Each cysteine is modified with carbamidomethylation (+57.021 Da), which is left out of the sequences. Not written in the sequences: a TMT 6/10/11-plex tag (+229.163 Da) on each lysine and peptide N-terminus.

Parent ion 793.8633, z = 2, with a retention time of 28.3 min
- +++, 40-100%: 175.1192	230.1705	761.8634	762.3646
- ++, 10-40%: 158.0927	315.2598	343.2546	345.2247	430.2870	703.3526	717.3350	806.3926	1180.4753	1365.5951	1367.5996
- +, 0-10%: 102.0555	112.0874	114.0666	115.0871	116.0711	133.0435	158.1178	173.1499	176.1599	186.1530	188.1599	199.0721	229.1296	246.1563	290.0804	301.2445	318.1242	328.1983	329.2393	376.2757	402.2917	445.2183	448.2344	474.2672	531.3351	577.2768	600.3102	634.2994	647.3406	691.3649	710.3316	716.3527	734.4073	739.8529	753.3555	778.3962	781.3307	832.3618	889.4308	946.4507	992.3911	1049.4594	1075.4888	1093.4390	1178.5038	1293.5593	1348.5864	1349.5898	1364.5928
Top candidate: LSTCDM[+15.9949]CEVAR, high, 99%
Elemental formula: C59[13C]4H108N17[15N]O23S3; Calculated monoisotopic mass: 1585.7101 Da; Precursor error: +1.2 ppm; Explained intensity: 76%; Bonds covered: 10 of 10; Protein match: AMP deaminase 1 (Ampd1, Q3V1D3); Residues: 672-682; Observed mass: 1585.712 Da
Fragment matches:
102.0555	immonium E
112.0874	immonium R-NH3
133.0435	immonium C(cam)
158.0927	y1-NH3
175.1192	y1
229.1296	y2-NH3
230.1705	intact tag
246.1563	y2
315.2598	a1
328.1983	y3-NH3
343.2546	b1
345.2247	y3
402.2917	a2
430.2870	b2
474.2672	y4
531.3351	b3
634.2994	y5
691.3649	b4
717.3350	y6-CH4SO
761.8634	precursor-CH4SO^2
762.3646	precursor-CH4SO^2 M+1
778.3962	a5
781.3307	y6
806.3926	b5
832.3618	y7-CH4SO
889.4308	b6-CH4SO
992.3911	y8-CH4SO
1049.4594	b7-CH4SO
1093.4390	y9-CH4SO
1178.5038	b8-CH4SO
1180.4753	y10-CH4SO

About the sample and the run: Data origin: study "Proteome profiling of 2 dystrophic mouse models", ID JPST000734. Sample source (organism): Mus musculus. The sample: strain: C57BL/6 background; material: tibialis anterior muscle; health: mixed: healthy and Duchenne muscular dystrophy models; time: 16 weeks of age; multiplexed genotypes: wild type, mdx, mdx52 (3 mice each); fraction: IEF fraction 39. Digestion of the proteins employed trypsin. The instrument was Q Exactive, and the fragmentation method was HCD.